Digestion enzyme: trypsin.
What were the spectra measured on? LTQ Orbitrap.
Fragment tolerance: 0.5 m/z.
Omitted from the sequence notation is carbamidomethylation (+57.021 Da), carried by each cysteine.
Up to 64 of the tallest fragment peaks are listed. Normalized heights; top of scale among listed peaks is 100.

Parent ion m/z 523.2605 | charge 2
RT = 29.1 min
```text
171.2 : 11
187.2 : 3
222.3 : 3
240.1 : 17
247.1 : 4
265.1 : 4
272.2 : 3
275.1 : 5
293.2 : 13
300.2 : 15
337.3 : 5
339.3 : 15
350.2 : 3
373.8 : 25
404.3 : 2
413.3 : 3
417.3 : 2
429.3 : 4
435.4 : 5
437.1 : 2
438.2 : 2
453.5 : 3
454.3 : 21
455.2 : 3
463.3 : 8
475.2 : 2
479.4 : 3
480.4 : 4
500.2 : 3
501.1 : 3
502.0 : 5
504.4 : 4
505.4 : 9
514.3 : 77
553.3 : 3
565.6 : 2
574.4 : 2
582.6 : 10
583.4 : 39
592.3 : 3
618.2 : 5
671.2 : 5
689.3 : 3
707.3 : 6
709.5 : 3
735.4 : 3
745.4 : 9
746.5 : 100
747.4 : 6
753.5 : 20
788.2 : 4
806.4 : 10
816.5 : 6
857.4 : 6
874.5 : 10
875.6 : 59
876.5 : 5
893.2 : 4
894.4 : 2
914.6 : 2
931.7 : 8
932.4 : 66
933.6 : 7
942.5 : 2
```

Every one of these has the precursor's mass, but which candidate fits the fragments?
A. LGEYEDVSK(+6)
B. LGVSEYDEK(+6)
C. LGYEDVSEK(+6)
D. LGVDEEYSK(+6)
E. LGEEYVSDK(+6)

Pick A, LGEYEDVSK(+6).

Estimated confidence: near certain, 99%
Annotated peaks:
- 171.2: b2
- 222.3: y2-H2O
- 240.1: y2
- 272.2: a3
- 300.2: b3
- 339.3: y3
- 373.8: y6^2
- 454.3: y4
- 455.2: y4 iso1
- 463.3: b4
- 514.3: parent-H2O^2
- 574.4: b5-H2O
- 583.4: y5
- 592.3: b5
- 689.3: b6-H2O
- 707.3: b6
- 746.5: y6
- 747.4: y6 iso1
- 806.4: b7
- 857.4: y7-H2O
- 875.6: y7
- 876.5: y7 iso1
- 914.6: y8-H2O
- 932.4: y8
- 933.6: y8 iso1